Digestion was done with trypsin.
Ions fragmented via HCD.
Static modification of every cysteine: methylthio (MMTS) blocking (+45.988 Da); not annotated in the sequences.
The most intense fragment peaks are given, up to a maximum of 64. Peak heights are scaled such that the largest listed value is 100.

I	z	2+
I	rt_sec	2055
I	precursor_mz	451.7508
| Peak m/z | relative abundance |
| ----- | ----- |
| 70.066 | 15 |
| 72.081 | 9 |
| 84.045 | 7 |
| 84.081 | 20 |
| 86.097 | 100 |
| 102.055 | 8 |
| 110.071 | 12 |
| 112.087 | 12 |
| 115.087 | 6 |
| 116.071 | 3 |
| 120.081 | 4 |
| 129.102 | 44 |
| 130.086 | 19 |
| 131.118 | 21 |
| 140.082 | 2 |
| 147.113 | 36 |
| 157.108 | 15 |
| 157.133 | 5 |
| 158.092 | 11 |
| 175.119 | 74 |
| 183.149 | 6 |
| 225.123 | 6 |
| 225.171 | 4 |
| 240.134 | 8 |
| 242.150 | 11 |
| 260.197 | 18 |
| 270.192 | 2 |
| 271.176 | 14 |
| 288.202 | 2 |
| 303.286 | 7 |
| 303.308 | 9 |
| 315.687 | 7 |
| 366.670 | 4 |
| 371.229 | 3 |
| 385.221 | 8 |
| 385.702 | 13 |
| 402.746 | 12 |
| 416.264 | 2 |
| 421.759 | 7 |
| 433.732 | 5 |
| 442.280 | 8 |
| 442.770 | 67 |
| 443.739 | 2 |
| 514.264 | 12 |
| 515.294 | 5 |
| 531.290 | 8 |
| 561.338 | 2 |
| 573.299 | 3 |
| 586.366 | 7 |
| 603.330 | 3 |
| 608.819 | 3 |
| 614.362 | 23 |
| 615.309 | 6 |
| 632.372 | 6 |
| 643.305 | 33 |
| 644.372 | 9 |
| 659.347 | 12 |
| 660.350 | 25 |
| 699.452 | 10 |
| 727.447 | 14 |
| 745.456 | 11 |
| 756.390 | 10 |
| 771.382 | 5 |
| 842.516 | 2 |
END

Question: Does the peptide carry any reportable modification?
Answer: No, none.

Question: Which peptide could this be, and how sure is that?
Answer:
#1 RLDEELK [0.95]

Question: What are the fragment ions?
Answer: imm. L/I at 86.097 | y1-H2O at 129.102 | y1 at 147.113 | b5 at 643.305 | imm. K-NH3 at 84.081 | y1-NH3 at 130.086 | y2 at 260.197 | b4 at 514.264 | imm. R-NH3 at 112.087 | b6 at 756.390 | b3 at 385.221 | imm. E at 102.055 | imm. E-H2O at 84.045 | a5 at 615.309 | y3-H2O at 371.229 | b2 at 270.192

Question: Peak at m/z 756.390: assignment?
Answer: Ion: b6. m/z: 756.390. Corresponds to the first 6 residues (RLDEEL), charge 1+.

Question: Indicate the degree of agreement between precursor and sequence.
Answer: The deviation from the calculated m/z of 451.7507 is +0.2 ppm.

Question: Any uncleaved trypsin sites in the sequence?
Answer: After R1; 1 in total.